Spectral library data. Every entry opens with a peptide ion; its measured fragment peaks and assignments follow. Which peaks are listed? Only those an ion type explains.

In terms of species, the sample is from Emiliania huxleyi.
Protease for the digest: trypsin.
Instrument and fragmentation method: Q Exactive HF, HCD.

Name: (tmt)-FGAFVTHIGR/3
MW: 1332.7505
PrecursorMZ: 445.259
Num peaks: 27
110.072 65 imm(H)
120.081 97 imm(F)
158.093 17 y1-NH3
175.119 42 y1
215.114 13 y2-NH3
221.104 8 internal-TH-H2O
223.155 24 internal-HI-CO
230.170 99 tag ion
232.141 32 y2
239.114 29 internal-TH
241.645 27 y4++
251.150 19 internal-HI
292.169 6 y5++
328.198 7 y3-NH3
345.225 48 y3
349.244 6 a1
352.198 12 internal-THI
377.239 12 b1
434.260 47 b2
477.303 33 a3
482.284 25 y4
505.297 100 b3
565.320 5 y5-H2O
583.331 29 y5
624.371 29 a4
652.366 52 b4
751.434 6 b5
Assignment confidence: very strong

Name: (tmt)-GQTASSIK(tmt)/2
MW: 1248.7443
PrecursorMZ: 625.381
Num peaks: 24
230.170 100 tag ion
259.197 4 a1
287.192 15 b1
376.276 35 y1
387.255 8 a2
415.250 13 b2
488.303 5 a3
489.360 4 y2
516.298 8 b3
559.341 3 a4
576.392 5 y3
587.335 9 b4
616.374 2 p-H2O++
646.372 2 a5
663.424 7 y4
674.368 7 b5
733.403 3 a6
734.462 3 y5
743.390 5 b6-H2O
761.400 5 b6
835.509 4 y6
846.489 3 a7
856.471 2 b7-H2O
874.482 3 b7
Assignment confidence: very strong